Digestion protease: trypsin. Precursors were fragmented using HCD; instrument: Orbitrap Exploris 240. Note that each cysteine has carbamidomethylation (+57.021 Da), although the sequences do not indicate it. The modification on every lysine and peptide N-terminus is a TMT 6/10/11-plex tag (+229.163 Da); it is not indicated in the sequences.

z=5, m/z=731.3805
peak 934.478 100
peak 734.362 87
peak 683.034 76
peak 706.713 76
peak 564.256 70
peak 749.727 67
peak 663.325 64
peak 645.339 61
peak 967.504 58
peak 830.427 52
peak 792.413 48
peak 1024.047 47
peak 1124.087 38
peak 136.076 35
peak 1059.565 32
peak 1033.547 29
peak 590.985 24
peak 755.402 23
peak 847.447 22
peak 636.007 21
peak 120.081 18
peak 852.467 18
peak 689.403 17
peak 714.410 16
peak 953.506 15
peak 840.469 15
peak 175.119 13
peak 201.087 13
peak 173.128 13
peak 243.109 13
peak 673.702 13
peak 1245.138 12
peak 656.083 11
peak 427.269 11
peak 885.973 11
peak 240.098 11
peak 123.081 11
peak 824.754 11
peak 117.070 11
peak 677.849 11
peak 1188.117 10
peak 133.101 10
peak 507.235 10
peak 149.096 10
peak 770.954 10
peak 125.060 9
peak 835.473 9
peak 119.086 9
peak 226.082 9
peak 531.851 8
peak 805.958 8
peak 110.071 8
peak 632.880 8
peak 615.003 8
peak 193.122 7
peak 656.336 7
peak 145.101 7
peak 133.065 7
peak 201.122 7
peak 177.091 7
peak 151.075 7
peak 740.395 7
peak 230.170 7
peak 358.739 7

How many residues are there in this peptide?
Length: 27 residues.

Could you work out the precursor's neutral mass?
It is 3651.866 Da, since (m/z − 1.00728) × 5 gives that value.

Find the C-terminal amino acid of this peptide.
R (arginine).

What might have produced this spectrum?
KEHPDRFIECYIAEQNMVSIAVGCATR
Estimated confidence: confident

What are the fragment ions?
110.07 immonium H | 120.08 immonium F | 136.08 immonium Y | 173.13 int. SI-CO | 175.12 y1+ | 201.09 int. AE | 201.12 int. SI | 230.17 whole tag | 243.11 int. QN | 358.74 b2++ | 427.27 b3++ | 507.24 y4+ | 564.26 y5+ | 590.99 b10+++ | 645.34 b11+++ | 663.33 y6+ | 683.03 b12+++ | 706.71 b13+++ | 734.36 y7+ | 749.73 b14+++ | 792.41 b15+++ | 805.96 b9++ | 830.43 b16+++ | 847.45 y8+ | 885.97 b10++ | 934.48 y9+ | 967.50 b11++ | 1024.05 b12++ | 1033.55 y10+ | 1059.57 b13++ | 1124.09 b14++ | 1188.12 b15++ | 1245.14 b16++

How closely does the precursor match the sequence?
Calculation gives m/z 731.3746, hence an error of +8.1 ppm.

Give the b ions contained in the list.
b2, b3, b9, b10, b11, b12, b13, b14, b15 and b16.

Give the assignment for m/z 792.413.
That peak, m/z 792.413, is b15+++: the first 15 residues (KEHPDRFIECYIAEQ), charge 3+.

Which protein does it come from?
Transketolase (Tkt, P40142), residues 353 to 379.